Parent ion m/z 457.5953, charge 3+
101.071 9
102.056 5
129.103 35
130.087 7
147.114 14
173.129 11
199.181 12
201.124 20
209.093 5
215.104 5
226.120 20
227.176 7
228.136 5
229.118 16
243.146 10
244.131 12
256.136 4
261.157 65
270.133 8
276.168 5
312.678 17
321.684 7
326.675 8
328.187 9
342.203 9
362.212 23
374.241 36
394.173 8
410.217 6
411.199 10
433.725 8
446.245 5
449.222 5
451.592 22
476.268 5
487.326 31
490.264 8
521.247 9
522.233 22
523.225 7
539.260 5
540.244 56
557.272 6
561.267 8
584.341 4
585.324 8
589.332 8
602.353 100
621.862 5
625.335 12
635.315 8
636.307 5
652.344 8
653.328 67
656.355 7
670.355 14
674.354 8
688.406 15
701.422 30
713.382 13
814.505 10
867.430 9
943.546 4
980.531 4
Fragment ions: a1 101.07, imm E 102.06, y1-H2O 129.10, y1-NH3 130.09, y1 147.11, internal-LI-CO 199.18, internal-DL-CO 201.12, internal-VD 215.10, internal-LI 227.18, internal-IN 228.14, internal-DL 229.12, y2-H2O 243.15, y2-NH3 244.13, y2 261.16, b5-H2O 2+ 270.13, b6-H2O 2+ 326.68, internal-LVD 328.19, internal-ELV 342.20, y3 374.24, b4-H2O 410.22, b4-NH3 411.20, b8-H2O 2+ 433.73, parent-H2O 3+ 451.59, y4 487.33, b9-H2O 2+ 490.26, b5-H2O 539.26, b5-NH3 540.24, b5 557.27, y5-H2O 584.34, y5-NH3 585.32, y5 602.35, y11 2+ 621.86, b6-H2O 652.34, b6-NH3 653.33, b6 670.36, y6 701.42, y7 814.51, b8-NH3 867.43, y8 943.55
Top hit: QGNKELVDLINK (0.99)
Formula: C59H103N17O20 | Monoisotopic mass: 1369.7565 Da | From protein: Amino acid ABC transporter, periplasmic amino acid-binding protein (DVU_1238, Q72CP5) | Location: 214-225 | Organism: Nitratidesulfovibrio vulgaris | Precursor neutral mass: 1369.764 Da

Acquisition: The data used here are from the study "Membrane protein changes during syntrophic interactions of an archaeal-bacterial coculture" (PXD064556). Organisms in this study: Nitratidesulfovibrio vulgaris str. Hildenborough and Methanococcus maripaludis S2. Digestion of the proteins employed trypsin. Acquisition details: instrument Orbitrap Exploris 480, fragmentation HCD.